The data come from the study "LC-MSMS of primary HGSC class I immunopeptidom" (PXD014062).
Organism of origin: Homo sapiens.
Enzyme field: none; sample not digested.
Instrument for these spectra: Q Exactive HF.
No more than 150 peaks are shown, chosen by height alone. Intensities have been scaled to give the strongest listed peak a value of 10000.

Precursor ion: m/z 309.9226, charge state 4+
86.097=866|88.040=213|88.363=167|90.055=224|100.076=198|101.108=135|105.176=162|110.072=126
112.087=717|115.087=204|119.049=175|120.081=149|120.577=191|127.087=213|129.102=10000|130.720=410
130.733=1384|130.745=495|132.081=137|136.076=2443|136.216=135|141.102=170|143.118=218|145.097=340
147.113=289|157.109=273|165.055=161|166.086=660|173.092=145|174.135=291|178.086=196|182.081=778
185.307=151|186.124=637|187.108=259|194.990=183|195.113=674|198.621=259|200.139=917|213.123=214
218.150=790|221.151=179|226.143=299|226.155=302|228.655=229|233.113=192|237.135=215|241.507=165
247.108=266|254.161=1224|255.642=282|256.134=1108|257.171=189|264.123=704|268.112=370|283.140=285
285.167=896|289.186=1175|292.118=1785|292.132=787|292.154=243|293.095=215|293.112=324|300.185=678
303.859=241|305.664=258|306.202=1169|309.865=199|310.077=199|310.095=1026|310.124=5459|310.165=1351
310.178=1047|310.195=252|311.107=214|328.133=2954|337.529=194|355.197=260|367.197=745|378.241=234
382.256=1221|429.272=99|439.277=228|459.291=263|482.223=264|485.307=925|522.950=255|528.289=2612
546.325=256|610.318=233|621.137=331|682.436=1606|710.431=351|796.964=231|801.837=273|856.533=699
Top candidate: RQKDVKDGKY, confident
Modified residues: none | Elemental formula: C53H89N17O17 | Mass error: -0.8 ppm | Share of listed intensity explained: 18% | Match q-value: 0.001 | Source protein: Small ribosomal subunit protein uS13 (RPS18, P62269) | Location: 86-95 | Taxon: Homo sapiens | Neutral mass: 1235.661 Da | Residues the ladder does not order: R1-Q2, K3-D4, G8-K9
Assignments:
182.081  y1
367.197  y3
482.223  y4
610.318  y5
305.664  y5++
355.197  y6++
237.135  y6+++
285.167  b2
528.289  b4
198.621  b3-NH3++
255.642  b4-H2O++
256.134  b4-NH3++
257.171  a2
88.040  imm. D
101.108  imm. K
112.087  imm. R-NH3
136.076  imm. Y